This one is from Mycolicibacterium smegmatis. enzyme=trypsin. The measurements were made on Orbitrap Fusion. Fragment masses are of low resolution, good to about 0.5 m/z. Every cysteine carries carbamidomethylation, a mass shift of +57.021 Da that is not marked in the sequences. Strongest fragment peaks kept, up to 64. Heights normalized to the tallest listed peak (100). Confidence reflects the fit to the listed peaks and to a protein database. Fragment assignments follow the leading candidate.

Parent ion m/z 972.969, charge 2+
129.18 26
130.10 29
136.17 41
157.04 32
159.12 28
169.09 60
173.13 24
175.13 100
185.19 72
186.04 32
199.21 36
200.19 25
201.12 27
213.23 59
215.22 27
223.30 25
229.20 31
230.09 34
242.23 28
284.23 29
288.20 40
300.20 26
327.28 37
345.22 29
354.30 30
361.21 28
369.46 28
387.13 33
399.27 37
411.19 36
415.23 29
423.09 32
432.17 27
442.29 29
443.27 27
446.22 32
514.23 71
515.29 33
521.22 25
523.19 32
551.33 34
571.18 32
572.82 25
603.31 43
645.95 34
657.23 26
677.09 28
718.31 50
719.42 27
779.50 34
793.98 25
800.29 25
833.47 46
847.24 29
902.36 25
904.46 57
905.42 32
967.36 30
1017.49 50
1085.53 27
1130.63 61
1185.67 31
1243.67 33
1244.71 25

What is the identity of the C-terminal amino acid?
R = arginine.

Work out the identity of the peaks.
[(136.17, "imm(Y)"), (157.04, "y1-H2O"), (159.12, "b2"), (175.13, "y1"), (345.22, "b4"), (446.22, "a5"), (571.18, "b6-H2O"), (603.31, "y4"), (718.31, "y5"), (719.42, "y5 isotope"), (833.47, "y6"), (904.46, "y7"), (905.42, "y7 isotope"), (1017.49, "y8"), (1130.63, "y9"), (1243.67, "y10"), (1244.71, "y10 isotope")]

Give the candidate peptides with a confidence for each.
GTDAEDLLLLADDYQHR (confidence 0.98)

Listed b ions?
b2 and b4.

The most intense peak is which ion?
The ion observed at m/z 175.13 is y1. It represents the last residue (R), charge 1+.